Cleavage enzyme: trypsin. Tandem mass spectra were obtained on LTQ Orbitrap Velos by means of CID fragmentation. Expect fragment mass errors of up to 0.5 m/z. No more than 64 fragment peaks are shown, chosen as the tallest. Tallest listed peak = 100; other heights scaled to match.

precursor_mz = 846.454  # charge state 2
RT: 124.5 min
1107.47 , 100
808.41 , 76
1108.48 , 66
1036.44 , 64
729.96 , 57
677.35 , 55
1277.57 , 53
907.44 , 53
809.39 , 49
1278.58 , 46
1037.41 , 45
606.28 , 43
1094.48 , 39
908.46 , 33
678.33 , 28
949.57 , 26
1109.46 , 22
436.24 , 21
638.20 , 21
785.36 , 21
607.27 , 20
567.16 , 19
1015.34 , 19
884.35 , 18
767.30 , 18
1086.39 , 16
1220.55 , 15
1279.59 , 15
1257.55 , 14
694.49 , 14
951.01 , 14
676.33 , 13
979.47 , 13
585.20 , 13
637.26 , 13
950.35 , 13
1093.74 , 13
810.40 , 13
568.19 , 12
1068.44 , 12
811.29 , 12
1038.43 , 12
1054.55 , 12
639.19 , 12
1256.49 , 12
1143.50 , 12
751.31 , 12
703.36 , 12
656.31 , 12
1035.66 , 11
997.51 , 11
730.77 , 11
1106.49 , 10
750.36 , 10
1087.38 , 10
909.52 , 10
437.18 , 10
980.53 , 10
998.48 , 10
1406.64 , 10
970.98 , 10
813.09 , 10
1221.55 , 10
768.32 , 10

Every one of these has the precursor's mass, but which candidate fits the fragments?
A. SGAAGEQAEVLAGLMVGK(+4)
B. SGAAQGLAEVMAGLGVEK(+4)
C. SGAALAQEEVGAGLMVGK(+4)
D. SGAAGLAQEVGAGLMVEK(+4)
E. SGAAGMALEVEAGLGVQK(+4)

B: SGAAQGLAEVMAGLGVEK(+4). Match counts for b and y ions: 1 for A, 19 for B, 3 for C, 8 for D and 4 for E.

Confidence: 99%
Labelled peaks: 436.24 y4; 567.16 b7-H2O; 585.20 b7; 606.28 y6; 607.27 y6 isotope; 638.20 b8-H2O; 656.31 b8; 677.35 y7; 678.33 y7 isotope; 703.36 y14++; 767.30 b9-H2O; 768.32 b9-H2O isotope; 785.36 b9; 808.41 y8; 809.39 y8 isotope; 884.35 b10; 907.44 y9; 908.46 y9 isotope; 1015.34 b11; 1036.44 y10; 1037.41 y10 isotope; 1068.44 b12-H2O; 1086.39 b12; 1087.38 b12 isotope; 1107.47 y11; 1108.48 y11 isotope; 1143.50 b13; 1220.55 y12; 1221.55 y12 isotope; 1256.49 b14; 1277.57 y13; 1278.58 y13 isotope